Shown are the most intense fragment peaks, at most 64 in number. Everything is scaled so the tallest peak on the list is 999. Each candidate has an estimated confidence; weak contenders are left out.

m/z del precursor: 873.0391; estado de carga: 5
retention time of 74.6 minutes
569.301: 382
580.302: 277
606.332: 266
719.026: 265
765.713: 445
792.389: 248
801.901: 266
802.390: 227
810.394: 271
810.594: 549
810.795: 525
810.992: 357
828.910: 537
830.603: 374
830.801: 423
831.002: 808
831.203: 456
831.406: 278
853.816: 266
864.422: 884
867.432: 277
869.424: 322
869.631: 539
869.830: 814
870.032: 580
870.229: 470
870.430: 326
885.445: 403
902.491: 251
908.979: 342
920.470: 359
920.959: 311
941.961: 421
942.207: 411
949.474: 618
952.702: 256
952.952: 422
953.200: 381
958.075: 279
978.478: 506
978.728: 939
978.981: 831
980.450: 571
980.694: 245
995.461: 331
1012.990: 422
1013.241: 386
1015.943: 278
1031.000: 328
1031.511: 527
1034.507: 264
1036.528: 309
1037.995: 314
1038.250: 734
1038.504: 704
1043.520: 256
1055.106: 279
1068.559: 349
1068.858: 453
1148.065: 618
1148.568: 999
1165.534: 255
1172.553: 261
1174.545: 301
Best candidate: VLTHFFEREPPAASWAVQPHYQLPTAFRAEWEPPEAR - 60%; else anything else - 40%
Neutral mass: 4360.159 Da
Annotation:
ion	m/z
y5	569.301
b9^2	580.302
y19^3	765.713
y34^5	810.394
y34^5 isotope	810.594
y34^5 2nd isotope	810.795
y34^5 3rd isotope	810.992
y14^2	828.910
y35^5	830.603
y35^5 isotope	830.801
y35^5 2nd isotope	831.002
y35^5 3rd isotope	831.203
parent-H2O^5	869.424
parent-NH3^5	869.631
parent-NH3^5 isotope	869.830
parent-NH3^5 2nd isotope	870.032
parent-NH3^5 3rd isotope	870.229
y15^2	885.445
b16^2	920.470
y16^2	949.474
y8-H2O	995.461
y17^2	1031.000
y17^2 isotope	1031.511
y19^2	1148.065
y19^2 isotope	1148.568

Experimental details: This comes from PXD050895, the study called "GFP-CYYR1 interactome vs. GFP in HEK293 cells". Material from Homo sapiens was analysed. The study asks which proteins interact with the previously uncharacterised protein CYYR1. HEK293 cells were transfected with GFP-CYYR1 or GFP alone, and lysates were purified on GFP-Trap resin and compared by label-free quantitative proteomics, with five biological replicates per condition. The sample: strain: HEK293; material: cell lysate; extract: GFP-Trap affinity pull-down. Peptides were generated by digestion with trypsin. MS/MS on Q Exactive HF-X, fragmentation by HCD.